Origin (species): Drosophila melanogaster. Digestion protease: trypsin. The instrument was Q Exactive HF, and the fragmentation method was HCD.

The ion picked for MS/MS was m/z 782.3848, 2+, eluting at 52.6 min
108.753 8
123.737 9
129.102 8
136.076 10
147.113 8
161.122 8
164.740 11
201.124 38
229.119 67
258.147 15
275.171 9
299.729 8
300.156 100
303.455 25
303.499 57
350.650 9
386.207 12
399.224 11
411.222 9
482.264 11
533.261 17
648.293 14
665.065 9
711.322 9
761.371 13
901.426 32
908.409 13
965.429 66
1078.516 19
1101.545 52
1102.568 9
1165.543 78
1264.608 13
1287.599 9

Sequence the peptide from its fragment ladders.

The precursor appears at m/z 782.3848 with charge 2+; its neutral mass is 1562.755 Da.

The y ions, taken from the C-terminus, build up from water plus a proton (19.018):
y1 147.113: +128.095 = K
y2 275.171: +128.058 = Q
y4 533.261: +258.090 = a mass that would fit E + E
y5 648.293: +115.032 = D
y6 761.371: +113.078 = L/I
y7 908.409: +147.038 = M(+15.99)
y8 965.429: +57.020 = G
y9 1078.516: +113.087 = L/I
y10 1165.543: +87.027 = S
y11 1264.608: +99.065 = V
How far from the last y ion to MH+? 299.15 = maybe L/I + W; order not shown

b ions: N-terminus first, starting mass one proton (1.007):
b2 229.119: +228.112 = maybe D + L/I, or E + V, or M + P; order not shown
b3 300.156: +71.037 = A
b4 399.224: +99.068 = V

These singly charged ions give only part of the sequence: <gap 228.112>AVSLGM[Oxidation]LD<gap 258.090>QK. L = Leu or Ile.

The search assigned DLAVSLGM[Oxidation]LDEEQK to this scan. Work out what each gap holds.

228.112: DL, 228.111 by calculation
258.090: EE, 258.085 by calculation
Calculated mass 1562.750 Da; observed 1562.755 Da.

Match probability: 0.99
Fragment ions:
mz,ion
147.113,y1
275.171,y2
533.261,y4
648.293,y5
761.371,y6
908.409,y7
965.429,y8
1078.516,y9
1165.543,y10
1264.608,y11
229.119,b2
300.156,b3
399.224,b4
129.102,y1-18
258.147,y2-17
386.207,y3-18
901.426,y8-64
1101.545,y10-64
201.124,a2